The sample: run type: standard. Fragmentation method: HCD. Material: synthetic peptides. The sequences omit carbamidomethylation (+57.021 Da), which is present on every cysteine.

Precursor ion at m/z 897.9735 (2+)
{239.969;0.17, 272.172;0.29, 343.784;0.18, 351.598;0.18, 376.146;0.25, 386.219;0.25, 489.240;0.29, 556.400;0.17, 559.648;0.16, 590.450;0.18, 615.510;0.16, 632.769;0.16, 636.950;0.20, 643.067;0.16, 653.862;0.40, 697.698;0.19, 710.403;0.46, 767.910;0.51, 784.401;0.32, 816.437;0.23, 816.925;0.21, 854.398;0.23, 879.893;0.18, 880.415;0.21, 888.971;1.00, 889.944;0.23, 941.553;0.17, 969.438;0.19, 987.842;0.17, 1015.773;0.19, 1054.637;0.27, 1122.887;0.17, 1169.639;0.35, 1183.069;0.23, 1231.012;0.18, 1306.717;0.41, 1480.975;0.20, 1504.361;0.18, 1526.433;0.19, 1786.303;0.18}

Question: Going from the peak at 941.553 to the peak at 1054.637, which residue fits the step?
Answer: They sit 113.084 apart, and that matches leucine or isoleucine (L/I) (residue mass 113.084).

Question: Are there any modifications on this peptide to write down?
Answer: The answer is no.

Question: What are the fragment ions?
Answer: y2 +PR 272.172, y3 +N 386.219, y8 941.553, y9 +L 1054.637, y10 +D 1169.639, y11 +H 1306.717, y11++ 653.862, y12++ +I 710.403, y13++ +D 767.910, y14++ +P 816.437, b3 +YPD 376.146, b4 +I 489.240, b7 +HDL 854.398, b8 +D 969.438, prec-H2O++ 888.971

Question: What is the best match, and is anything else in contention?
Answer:
1) YPDIHDLDLTLLNPR - 99%

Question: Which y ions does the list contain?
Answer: y2, y3, y8, y9, y10, y11, y12, y13 and y14.